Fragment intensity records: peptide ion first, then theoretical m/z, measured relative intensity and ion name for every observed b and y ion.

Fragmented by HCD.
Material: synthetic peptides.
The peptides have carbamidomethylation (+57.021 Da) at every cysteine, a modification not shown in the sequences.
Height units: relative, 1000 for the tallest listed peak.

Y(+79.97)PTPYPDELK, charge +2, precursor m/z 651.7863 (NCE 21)
[147.113, 100] [y1]
[260.197, 150] [y2]
[341.090, 280] [b2]
[389.239, 80] [y3]
[431.221, 30] [y7^2]
[442.137, 610] [b3]
[481.745, 770] [y8^2]
[530.271, 140] [y9^2]
[601.319, 220] [y5]
[702.253, 110] [b5]
[764.383, 70] [y6]
[861.435, 1000] [y7]
[914.333, 70] [b7]
[962.483, 170] [y8]
[1043.376, 160] [b8]
[1156.460, 100] [b9]

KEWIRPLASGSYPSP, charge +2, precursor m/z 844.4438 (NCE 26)
[116.071, 200] [y1]
[203.103, 110] [y2]
[258.145, 30] [b2]
[300.155, 1000] [y3]
[444.224, 20] [b3]
[463.219, 110] [y4]
[541.311, 20] [b9^2]
[557.308, 40] [b4]
[613.338, 80] [b11^2]
[694.304, 30] [y7]
[694.870, 310] [b12^2]
[713.409, 110] [b5]
[743.396, 300] [b13^2]
[780.396, 20] [y14^2]
[786.912, 850] [b14^2]
[923.546, 50] [b7]
[975.478, 60] [y10]
[994.583, 60] [b8]
[1081.615, 20] [b9]
[1131.579, 60] [y11]
[1138.637, 20] [b10]
[1225.669, 80] [b11]
[1244.663, 20] [y12]
[1388.732, 530] [b12]
[1430.743, 40] [y13]

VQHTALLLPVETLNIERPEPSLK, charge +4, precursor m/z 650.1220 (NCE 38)
[147.113, 450] [y1]
[228.134, 80] [b2]
[260.197, 180] [y2]
[347.229, 90] [y3]
[365.193, 150] [b3]
[444.282, 520] [y4]
[466.241, 140] [b4]
[537.278, 290] [b5]
[591.828, 50] [y10^2]
[648.370, 90] [y11^2]
[650.362, 1000] [b6]
[670.377, 100] [y6]
[698.893, 130] [y12^2]
[763.446, 620] [b7]
[765.438, 70] [b14^2]
[812.949, 110] [y14^2]
[826.478, 120] [y7]
[861.475, 140] [y15^2]
[876.530, 70] [b8]
[955.521, 220] [y8]
[1068.605, 130] [y9]
[1182.648, 290] [y10]
[1295.732, 110] [y11]
[1396.779, 110] [y12]
[1525.822, 100] [y13]

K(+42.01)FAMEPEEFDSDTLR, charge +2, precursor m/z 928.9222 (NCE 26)
[175.119, 20] [y1]
[318.181, 210] [b2]
[389.218, 410] [b3]
[504.278, 10] [y4]
[520.259, 80] [b4]
[591.310, 70] [y5]
[604.775, 40] [y10^2]
[649.301, 150] [b5]
[706.337, 40] [y6]
[853.405, 70] [y7]
[982.448, 40] [y8]
[1004.439, 20] [b8]
[1111.490, 30] [y9]
[1208.543, 1000] [y10]
[1337.586, 230] [y11]
[1468.626, 170] [y12]
[1539.663, 230] [y13]
[1686.732, 20] [y14]

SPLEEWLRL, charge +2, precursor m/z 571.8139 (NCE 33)
[185.092, 320] [b2]
[288.203, 90] [y2]
[298.176, 200] [b3]
[401.287, 90] [y3]
[427.219, 150] [b4]
[528.298, 400] [y8^2]
[587.366, 320] [y4]
[716.409, 560] [y5]
[845.452, 1000] [y6]
[958.536, 720] [y7]

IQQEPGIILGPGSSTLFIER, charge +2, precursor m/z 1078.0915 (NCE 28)
[175.119, 80] [y1]
[242.150, 280] [b2]
[304.162, 100] [y2]
[370.208, 280] [b3]
[417.246, 100] [y3]
[499.251, 420] [b4]
[564.314, 80] [y4]
[653.325, 60] [b6]
[677.398, 40] [y5]
[695.390, 10] [y13^2]
[766.409, 310] [b7]
[778.446, 40] [y6]
[828.970, 730] [y16^2]
[865.478, 50] [y7]
[879.493, 270] [b8]
[893.491, 40] [y17^2]
[952.510, 50] [y8]
[957.520, 100] [y18^2]
[992.578, 210] [b9]
[1009.531, 30] [y9]
[1021.549, 10] [y19^2]
[1049.599, 80] [b10]
[1106.584, 470] [y10]
[1163.605, 1000] [y11]
[1276.690, 600] [y12]
[1389.774, 450] [y13]
[1502.858, 30] [y14]
[1559.879, 20] [y15]
[1656.932, 370] [y16]
[1785.974, 20] [y17]

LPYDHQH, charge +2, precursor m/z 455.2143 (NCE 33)
[156.077, 400] [y1]
[211.144, 60] [b2]
[284.135, 100] [y2]
[350.146, 60] [y5^2]
[398.672, 1000] [y6^2]
[421.194, 150] [y3]
[536.221, 270] [y4]
[699.284, 470] [y5]
[754.352, 30] [b6]
[796.337, 320] [y6]

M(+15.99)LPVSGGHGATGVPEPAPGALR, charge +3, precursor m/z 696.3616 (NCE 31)
[175.119, 60] [y1]
[257.161, 130] [y5^2]
[261.127, 210] [b2]
[288.203, 20] [y2]
[292.679, 10] [y6^2]
[341.206, 190] [y7^2]
[416.262, 20] [y4]
[454.253, 100] [y9^2]
[513.314, 360] [y5]
[541.258, 60] [b12^2]
[584.352, 50] [y6]
[590.793, 10] [b13^2]
[681.404, 980] [y7]
[715.381, 20] [y15^2]
[810.447, 70] [y8]
[815.918, 80] [y18^2]
[865.453, 20] [y19^2]
[907.500, 1000] [y9]
[913.979, 700] [y20^2]
[923.440, 20] [b10]
[1063.589, 60] [y11]
[1081.510, 80] [b12]
[1164.637, 80] [y12]
[1180.578, 210] [b13]
[1235.674, 20] [y13]
[1292.696, 80] [y14]

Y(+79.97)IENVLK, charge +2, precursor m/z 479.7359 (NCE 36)
[147.113, 740] [y1]
[260.197, 840] [y2]
[357.121, 260] [b2]
[359.265, 210] [y3]
[473.308, 330] [y4]
[486.164, 40] [b3]
[600.207, 40] [b4]
[602.351, 1000] [y5]
[699.275, 60] [b5]
[715.435, 210] [y6]